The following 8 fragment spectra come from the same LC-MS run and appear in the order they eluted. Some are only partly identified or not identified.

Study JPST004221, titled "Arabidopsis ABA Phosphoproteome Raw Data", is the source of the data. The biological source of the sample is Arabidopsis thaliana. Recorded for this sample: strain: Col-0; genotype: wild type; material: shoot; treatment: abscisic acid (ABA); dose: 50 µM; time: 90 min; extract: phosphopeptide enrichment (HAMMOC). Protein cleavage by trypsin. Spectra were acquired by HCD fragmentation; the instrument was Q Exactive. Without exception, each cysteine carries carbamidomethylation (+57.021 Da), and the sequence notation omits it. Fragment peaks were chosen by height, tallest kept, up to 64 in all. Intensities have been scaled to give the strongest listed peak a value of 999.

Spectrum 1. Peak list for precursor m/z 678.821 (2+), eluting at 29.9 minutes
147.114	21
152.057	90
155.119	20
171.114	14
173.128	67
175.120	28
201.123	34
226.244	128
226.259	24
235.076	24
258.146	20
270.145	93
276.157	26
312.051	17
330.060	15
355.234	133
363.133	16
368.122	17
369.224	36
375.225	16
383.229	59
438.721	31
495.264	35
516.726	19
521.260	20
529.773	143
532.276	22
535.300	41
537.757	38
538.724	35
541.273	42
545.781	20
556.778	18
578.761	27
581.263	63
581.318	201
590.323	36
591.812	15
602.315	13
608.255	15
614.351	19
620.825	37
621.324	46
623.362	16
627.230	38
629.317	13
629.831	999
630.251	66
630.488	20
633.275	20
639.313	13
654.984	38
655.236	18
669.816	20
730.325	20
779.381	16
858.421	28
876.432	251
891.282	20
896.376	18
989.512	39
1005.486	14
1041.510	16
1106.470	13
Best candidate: SIS[Phospho]LPTHHQEK
Confidence: almost certain, 99%
Annotation:
147.114,y1
173.128,a2
201.123,b2
258.146,y2-H2O
270.145,b3-H3PO4
276.157,y2
368.122,b3
383.229,b4-H3PO4
438.721,y7++
495.264,y8++
529.773,y9-H3PO4++
541.273,y4
556.778,b10-H3PO4++
578.761,y9++
629.831,prec-H3PO4++
669.816,prec-H2O++
730.325,internal PTHHQE
779.381,y6
858.421,y7-H2O
876.432,y7
989.512,y8

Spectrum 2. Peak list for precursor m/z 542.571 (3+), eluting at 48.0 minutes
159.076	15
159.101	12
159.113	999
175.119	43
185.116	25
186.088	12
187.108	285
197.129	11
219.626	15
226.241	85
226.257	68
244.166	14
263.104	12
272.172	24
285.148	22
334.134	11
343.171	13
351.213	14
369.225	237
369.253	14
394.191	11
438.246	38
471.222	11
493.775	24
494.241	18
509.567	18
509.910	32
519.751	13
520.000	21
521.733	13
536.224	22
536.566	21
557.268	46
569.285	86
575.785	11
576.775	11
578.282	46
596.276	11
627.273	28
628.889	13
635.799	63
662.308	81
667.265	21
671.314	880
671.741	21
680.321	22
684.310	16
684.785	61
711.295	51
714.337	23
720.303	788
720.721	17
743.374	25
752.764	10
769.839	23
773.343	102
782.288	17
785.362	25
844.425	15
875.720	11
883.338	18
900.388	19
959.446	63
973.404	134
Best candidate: SVADRVDTDMS[Phospho]PPR
Confidence: almost certain, 99%
Annotation:
159.113,a2
175.119,y1
185.116,y3++
187.108,b2
219.626,y4-H3PO4++
272.172,y2
285.148,y5-H3PO4++
334.134,y5++
343.171,internal ADR
351.213,y3-H2O
369.225,y3
438.246,y4-H3PO4
471.222,b9-H2O++
509.910,prec-H3PO4+++
536.224,y4
536.566,prec-H2O+++
569.285,y5-H3PO4
578.282,y10-H3PO4++
627.273,y10++
635.799,y11-H3PO4++
667.265,y5
671.314,y12-H3PO4++
684.310,y6-H3PO4
684.785,y11++
711.295,y12-H2O++
720.303,y12++
743.374,b7
769.839,y13++
782.288,y6
785.362,y7-H3PO4
844.425,b8
883.338,y7
900.388,y8-H3PO4
959.446,b9

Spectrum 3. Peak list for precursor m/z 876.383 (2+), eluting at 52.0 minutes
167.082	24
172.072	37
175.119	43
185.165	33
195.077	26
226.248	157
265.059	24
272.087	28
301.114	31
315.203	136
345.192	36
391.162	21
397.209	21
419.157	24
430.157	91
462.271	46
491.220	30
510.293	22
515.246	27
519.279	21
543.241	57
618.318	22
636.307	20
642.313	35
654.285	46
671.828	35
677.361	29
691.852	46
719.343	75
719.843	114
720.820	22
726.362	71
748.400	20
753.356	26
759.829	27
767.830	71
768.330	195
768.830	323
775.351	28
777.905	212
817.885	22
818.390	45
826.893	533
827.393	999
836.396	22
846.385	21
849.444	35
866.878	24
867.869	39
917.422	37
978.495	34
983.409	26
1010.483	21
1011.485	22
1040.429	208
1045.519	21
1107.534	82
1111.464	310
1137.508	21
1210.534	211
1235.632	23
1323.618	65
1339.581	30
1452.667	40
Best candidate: SDS[Phospho]FKEETATNFPAK
Confidence: highly likely, 95%
Annotation:
272.087,b3-H3PO4
315.203,y3
419.157,b4-H3PO4
462.271,y4
618.318,y11++
677.361,y6
691.852,y12++
726.362,y13-H3PO4++
748.400,y7
775.351,y13++
827.393,prec-H3PO4++
849.444,y8
867.869,prec-NH3++
978.495,y9
1107.534,y10
1235.632,y11
1339.581,b12-H3PO4

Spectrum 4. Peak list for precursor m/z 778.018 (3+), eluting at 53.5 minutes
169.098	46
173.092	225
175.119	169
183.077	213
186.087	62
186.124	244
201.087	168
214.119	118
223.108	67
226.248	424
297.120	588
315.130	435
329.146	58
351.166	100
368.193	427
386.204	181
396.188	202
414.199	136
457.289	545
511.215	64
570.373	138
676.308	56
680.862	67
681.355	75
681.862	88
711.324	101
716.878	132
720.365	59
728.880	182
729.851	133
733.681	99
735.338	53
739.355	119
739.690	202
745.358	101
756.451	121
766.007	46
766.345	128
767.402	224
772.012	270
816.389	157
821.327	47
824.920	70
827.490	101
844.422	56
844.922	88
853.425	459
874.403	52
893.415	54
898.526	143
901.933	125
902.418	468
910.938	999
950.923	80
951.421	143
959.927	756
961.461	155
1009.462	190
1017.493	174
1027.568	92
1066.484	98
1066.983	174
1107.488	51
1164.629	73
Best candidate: EANVDGDTAS[Phospho]QHEAAWLPGKR
Confidence: almost certain, 99%
Annotation:
173.092,a2
175.119,y1
183.077,b2-H2O
186.087,internal AN
186.124,internal GK
201.087,b2
214.119,internal NV
297.120,b3-H2O
315.130,b3
329.146,internal NVD
386.204,a4
396.188,b4-H2O
414.199,b4
457.289,y4
511.215,b5-H2O
570.373,y5
681.355,y12-H3PO4++
681.862,y12-H3PO4++ isotope
711.324,y19+++
716.878,y13-H3PO4++
745.358,prec-H3PO4+++
756.451,y6
767.402,y14-H3PO4++
772.012,prec-H2O+++
816.389,y14++
824.920,y15-H3PO4++
827.490,y7
853.425,y16-H3PO4++
893.415,y16-H2O++
898.526,y8
902.418,y16++
910.938,y17-H3PO4++
950.923,y17-H2O++
951.421,y17-NH3++
959.927,y17++
1009.462,y18++
1017.493,y19-H3PO4++
1027.568,y9
1066.484,y19++
1066.983,y19++ isotope
1164.629,y10

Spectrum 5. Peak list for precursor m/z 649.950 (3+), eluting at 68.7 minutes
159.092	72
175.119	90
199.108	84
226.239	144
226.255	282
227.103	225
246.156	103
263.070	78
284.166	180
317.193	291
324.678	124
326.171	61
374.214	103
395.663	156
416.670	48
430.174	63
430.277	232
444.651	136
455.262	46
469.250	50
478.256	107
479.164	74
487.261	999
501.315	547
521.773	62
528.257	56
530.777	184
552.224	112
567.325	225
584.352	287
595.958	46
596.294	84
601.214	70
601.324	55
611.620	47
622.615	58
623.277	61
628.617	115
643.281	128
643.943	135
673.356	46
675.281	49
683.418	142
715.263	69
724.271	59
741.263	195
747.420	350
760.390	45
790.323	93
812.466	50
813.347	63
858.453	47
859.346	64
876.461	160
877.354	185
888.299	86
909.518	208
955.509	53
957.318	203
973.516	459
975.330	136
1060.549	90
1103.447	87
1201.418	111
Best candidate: KSGS[Phospho]WDM[Oxidation]SPEVM[Oxidation]ALAAR
Confidence: about even, 60%
Other candidates: KS[Phospho]GSWDM[Oxidation]SPEVM[Oxidation]ALAAR (less likely, 35%)
The site of the modification is ambiguous.
Annotation for the leading candidate:
159.092,immonium W
175.119,y1
199.108,b2-NH3
227.103,internal PE
246.156,y2
263.070,internal DM[Oxidation]
317.193,y3
324.678,y6++
326.171,internal PEV
374.214,y7++
395.663,b7-H3PO4++
430.277,y4
444.651,b7++
455.262,y9-CH4SO++
478.256,y9-H2O++
479.164,b8-H2O++
487.261,y9++
501.315,y5
521.773,y10-H2O++
528.257,b5-H3PO4
530.777,y10++
552.224,b10-H3PO4++
584.352,y6-CH4SO
601.214,b10++
628.617,prec-CH4SO+++
643.281,b6-H3PO4
643.943,prec-H2O+++
675.281,b12-H3PO4++
683.418,y7-CH4SO
715.263,b12-H2O++
724.271,b12++
741.263,b6
747.420,y7
790.323,b7-H3PO4
812.466,y8-CH4SO
858.453,y8-H2O
876.461,y8
877.354,b8-H3PO4
888.299,b7
909.518,y9-CH4SO
955.509,y9-H2O
957.318,b8-H2O
973.516,y9
975.330,b8
1060.549,y10
1103.447,b10-H3PO4
1201.418,b10

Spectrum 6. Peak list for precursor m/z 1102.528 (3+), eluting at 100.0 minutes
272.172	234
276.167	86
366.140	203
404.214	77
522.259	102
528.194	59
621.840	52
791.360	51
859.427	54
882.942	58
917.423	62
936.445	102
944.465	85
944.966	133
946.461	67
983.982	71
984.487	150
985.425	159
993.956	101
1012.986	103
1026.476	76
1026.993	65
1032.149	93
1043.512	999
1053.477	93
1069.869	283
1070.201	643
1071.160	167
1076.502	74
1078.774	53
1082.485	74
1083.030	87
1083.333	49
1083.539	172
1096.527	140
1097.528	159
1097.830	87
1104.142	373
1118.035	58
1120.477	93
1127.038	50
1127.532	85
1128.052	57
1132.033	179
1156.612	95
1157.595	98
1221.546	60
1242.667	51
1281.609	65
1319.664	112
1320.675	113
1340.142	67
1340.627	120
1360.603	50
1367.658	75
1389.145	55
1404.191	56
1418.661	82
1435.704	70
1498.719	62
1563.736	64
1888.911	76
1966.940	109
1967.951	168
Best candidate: LVTSKS[Phospho]ELDLDHPNIEDYLPSGSSINEPR
Confidence: more likely than not, 75%
Other candidates: LVTS[Phospho]KSELDLDHPNIEDYLPSGSSINEPR (less likely, 10%); another sequence or form (less likely, 15%)
The site of the modification is ambiguous.
Annotation for the leading candidate:
272.172,y2
522.259,y10++
859.427,y8
936.445,b16++
944.465,y17++
944.966,b17-H3PO4++
946.461,y9
993.956,b17++
1012.986,y18++
1026.476,y10-NH3
1043.512,y10
1053.477,b9
1069.869,prec-H3PO4+++
1070.201,prec-H3PO4+++ isotope
1083.030,b19-H3PO4++
1083.539,b19-H3PO4++ isotope
1096.527,prec-H2O+++
1118.035,y20-H2O++
1127.038,y20++
1127.532,y20++ isotope
1132.033,b19++
1156.612,y11
1281.609,b11
1319.664,y12
1320.675,b12-H3PO4
1340.142,y24-H3PO4++
1404.191,b26-H3PO4++
1418.661,b12
1563.736,y14
1888.911,b17-H3PO4

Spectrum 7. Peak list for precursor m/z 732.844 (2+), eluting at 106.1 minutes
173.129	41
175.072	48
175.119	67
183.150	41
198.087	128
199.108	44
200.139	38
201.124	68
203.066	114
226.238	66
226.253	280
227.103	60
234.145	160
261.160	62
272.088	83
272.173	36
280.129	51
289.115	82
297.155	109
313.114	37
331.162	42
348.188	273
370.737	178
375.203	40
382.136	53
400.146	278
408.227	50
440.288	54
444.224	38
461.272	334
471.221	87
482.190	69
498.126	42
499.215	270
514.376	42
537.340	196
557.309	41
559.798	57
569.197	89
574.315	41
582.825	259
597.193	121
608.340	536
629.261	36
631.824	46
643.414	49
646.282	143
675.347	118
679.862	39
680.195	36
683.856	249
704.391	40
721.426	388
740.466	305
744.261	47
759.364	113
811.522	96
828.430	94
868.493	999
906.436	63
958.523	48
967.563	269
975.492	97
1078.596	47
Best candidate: SDS[Phospho]QVFLFLNSK
Confidence: almost certain, 98%
Annotation:
175.072,a2
203.066,b2
234.145,y2
261.160,internal FL
272.088,b3-H3PO4
331.162,y3-NH3
348.188,y3
375.203,internal QVF
400.146,b4-H3PO4
408.227,internal FLF
461.272,y4
498.126,b4
499.215,b5-H3PO4
569.197,a5
582.825,y10-H3PO4++
597.193,b5
608.340,y5
646.282,b6-H3PO4
683.856,prec-H3PO4++
721.426,y6
744.261,b6
759.364,b7-H3PO4
868.493,y7
906.436,b8-H3PO4
967.563,y8
1078.596,y9-NH3

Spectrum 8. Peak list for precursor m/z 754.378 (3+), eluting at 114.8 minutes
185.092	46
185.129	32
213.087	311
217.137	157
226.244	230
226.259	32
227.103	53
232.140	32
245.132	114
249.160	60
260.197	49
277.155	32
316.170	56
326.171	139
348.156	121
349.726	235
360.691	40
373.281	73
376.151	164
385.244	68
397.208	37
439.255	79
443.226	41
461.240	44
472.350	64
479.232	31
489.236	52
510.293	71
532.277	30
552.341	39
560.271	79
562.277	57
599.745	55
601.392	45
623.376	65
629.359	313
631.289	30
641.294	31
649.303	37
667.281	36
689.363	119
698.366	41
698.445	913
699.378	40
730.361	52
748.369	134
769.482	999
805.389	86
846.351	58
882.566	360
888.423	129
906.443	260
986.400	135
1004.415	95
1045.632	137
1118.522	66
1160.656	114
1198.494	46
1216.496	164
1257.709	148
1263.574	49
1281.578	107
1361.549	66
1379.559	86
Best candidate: MLAYS[Phospho]TVGTPDYIAPEVLLK
Confidence: more likely than not, 65%
Other candidates: MLAYST[Phospho]VGTPDYIAPEVLLK (less likely, 30%)
The site of the modification is ambiguous.
Annotation for the leading candidate:
185.092,internal PD-CO
185.129,internal LA
213.087,internal PD
217.137,a2
227.103,internal PE
245.132,b2
249.160,internal YI-CO
260.197,y2
277.155,internal YI
316.170,b3
326.171,internal PEV
349.726,y6++
373.281,y3
376.151,internal PDY
385.244,y7++
397.208,internal APEV
439.255,internal PEVL
472.350,y4
479.232,b4
489.236,internal PDYI
552.341,internal PEVLL
560.271,internal PDYIA
601.392,y5
629.359,y11++
649.303,b6-H3PO4
698.445,y6
748.369,prec-H2O+++
769.482,y7
805.389,b8-H3PO4
846.351,b7
882.566,y8
906.443,b9-H3PO4
986.400,b9-H2O
1004.415,b9
1045.632,y9
1118.522,b11-H3PO4
1160.656,y10
1198.494,b11-H2O
1216.496,b11
1257.709,y11
1281.578,b12-H3PO4
1361.549,b12-H2O
1379.559,b12